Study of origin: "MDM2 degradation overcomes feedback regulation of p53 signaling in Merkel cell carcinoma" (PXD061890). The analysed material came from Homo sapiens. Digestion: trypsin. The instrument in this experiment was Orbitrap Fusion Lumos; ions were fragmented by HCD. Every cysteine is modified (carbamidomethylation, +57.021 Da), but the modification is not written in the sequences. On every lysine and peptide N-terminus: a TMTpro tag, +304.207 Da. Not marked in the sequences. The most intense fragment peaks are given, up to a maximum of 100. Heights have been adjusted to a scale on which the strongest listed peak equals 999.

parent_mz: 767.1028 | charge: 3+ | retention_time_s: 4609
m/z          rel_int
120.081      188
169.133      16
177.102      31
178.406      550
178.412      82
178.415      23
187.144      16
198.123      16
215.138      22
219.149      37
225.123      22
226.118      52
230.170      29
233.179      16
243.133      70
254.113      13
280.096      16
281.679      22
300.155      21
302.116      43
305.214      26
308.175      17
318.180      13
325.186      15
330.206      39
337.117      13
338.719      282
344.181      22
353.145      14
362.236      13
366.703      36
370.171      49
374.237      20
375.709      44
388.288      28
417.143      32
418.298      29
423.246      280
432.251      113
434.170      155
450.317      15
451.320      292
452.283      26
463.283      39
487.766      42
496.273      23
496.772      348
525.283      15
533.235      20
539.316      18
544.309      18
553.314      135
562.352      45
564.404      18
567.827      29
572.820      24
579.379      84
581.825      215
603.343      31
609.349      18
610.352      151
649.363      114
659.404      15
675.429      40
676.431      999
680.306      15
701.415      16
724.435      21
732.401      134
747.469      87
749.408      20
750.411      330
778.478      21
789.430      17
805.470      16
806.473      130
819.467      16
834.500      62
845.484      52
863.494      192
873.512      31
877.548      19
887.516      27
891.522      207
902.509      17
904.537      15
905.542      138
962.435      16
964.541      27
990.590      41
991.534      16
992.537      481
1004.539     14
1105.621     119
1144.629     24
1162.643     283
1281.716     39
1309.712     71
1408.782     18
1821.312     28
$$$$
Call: GTWTLELGFVGSAPQK 99%
PTMs: only the fixed ones | Elemental formula: C94[13C]14H169N21[15N]4O29 | Calculated monoisotopic mass: 2298.2869 Da | Precursor mass error: -0.1 ppm | Bond coverage: 15 of 15 | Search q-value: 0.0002 | Source protein: Neuroendocrine convertase 2 (PCSK2, P16519) | Location: 566-581 | Species: Homo sapiens | Neutral mass: 2298.287 Da | Order taken from the database: none
Annotated peaks: 120.081 imm(F); 187.144 internal-TL-28; 198.123 internal-PQ-28; 215.138 internal-TL; 225.123 internal-LE-18; 226.118 internal-PQ; 243.133 internal-LE; 281.679 y2-17^2; 300.155 internal-ELG; 305.214 whole tag; 318.180 internal-LGF; 330.206 y3-17^2; 338.719 y3^2; 344.181 internal-TLE; 362.236 b1; 374.237 y4^2; 451.320 y1; 463.283 b2; 562.352 y2-17; 579.379 y2; 649.363 b3; 659.404 y3-17; 676.431 y3; 732.401 b4-18; 747.469 y4; 750.411 b4; 834.500 y5; 845.484 b5-18; 863.494 b5; 873.512 y6-18; 891.522 y6; 964.541 a6; 990.590 y7; 992.537 b6; 1105.621 b7; 1144.629 b8-18; 1162.643 b8; 1281.716 a9; 1309.712 b9; 1408.782 b10